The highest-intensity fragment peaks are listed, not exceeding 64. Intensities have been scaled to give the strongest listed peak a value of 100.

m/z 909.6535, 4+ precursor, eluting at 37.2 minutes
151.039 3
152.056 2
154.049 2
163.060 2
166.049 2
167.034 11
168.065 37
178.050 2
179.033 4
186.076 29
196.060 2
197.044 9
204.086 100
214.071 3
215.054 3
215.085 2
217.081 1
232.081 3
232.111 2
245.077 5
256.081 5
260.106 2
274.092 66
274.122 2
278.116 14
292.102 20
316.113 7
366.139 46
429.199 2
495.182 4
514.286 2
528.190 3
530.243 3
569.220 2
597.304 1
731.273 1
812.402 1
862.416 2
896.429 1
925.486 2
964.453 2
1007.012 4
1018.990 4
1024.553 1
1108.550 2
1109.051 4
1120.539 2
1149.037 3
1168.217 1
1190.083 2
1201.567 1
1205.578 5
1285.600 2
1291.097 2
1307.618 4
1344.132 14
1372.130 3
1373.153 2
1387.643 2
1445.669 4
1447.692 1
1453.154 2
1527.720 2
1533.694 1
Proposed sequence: LNDTTLQVLNTWYTK plus an N-glycan near 1826 Da; its composition is open - good
Precursor neutral mass: 3634.585 Da
Marked peaks:
151.039 3 ?
152.056 2 ?
154.049 2 ?
163.060 2 ?
166.049 2 ?
167.034 11 ?
168.065 37 HexNAc-2H2O
178.050 2 ?
179.033 4 ?
186.076 29 HexNAc-H2O
196.060 2 ?
197.044 9 ?
204.086 100 HexNAc
214.071 3 ?
215.054 3 ?
215.085 2 ?
217.081 1 int. DT
232.081 3 ?
232.111 2 ?
245.077 5 ?
256.081 5 ?
260.106 2 ?
274.092 66 ?
274.122 2 ?
278.116 14 ?
292.102 20 ?
316.113 7 ?
366.139 46 HexHexNAc
429.199 2 ?
495.182 4 ?
514.286 2 ?
528.190 3 Hex2HexNAc
530.243 3 ?
569.220 2 ?
597.304 1 y4
731.273 1 ?
812.402 1 y6
862.416 2 ?
896.429 1 ?
925.486 2 y7
964.453 2 ?
1007.012 4 Y1++
1018.990 4 ?
1024.553 1 y8
1108.550 2 Y2++
1109.051 4 Y2++ isotope
1120.539 2 ?
1149.037 3 ?
1168.217 1 ?
1190.083 2 ?
1201.567 1 ?
1205.578 5 ?
1285.600 2 ?
1291.097 2 ?
1307.618 4 ?
1344.132 14 ?
1372.130 3 ?
1373.153 2 ?
1387.643 2 ?
1445.669 4 ?
1447.692 1 ?
1453.154 2 ?
1527.720 2 ?
1533.694 1 ?

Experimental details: Protease for the digest: trypsin. Fragment ions were generated by HCD.